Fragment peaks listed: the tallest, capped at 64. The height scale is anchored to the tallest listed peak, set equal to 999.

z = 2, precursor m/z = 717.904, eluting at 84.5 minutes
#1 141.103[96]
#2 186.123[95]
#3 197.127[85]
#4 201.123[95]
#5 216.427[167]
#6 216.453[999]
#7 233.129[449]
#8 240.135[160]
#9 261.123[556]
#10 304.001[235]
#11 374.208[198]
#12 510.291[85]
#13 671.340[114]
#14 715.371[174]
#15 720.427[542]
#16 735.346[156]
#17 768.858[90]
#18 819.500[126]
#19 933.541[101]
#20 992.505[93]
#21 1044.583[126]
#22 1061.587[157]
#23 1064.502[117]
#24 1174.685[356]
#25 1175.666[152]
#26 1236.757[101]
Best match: PYLQNVPLSYLK
Conf.: 0.99
Not ruled out: nothing close
PTMs: none; Chemical formula: C69H107N15O18; Share of listed intensity explained: 54%; Bond coverage: 6 of 11; Protein's organism: Danio rerio; Neutral mass: 1433.793 Da
What each peak is:
261.123 b2
720.427 y6
233.129 a2
1174.685 y10
374.208 b3
715.371 b6
1061.587 y9
819.500 y7
1044.583 y9-NH3
933.541 y8
201.123 internal-LS
197.127 internal-VP
510.291 y4

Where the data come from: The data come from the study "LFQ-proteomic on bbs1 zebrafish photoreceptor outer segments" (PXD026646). The sample originates from Danio rerio. The sample: material: photoreceptor outer segments (retina); genotype: wild type sibling; time: adult, 5 months; extract: sucrose gradient enriched outer segments. Digestion protease: trypsin. How were the spectra acquired? On Q Exactive HF, using HCD.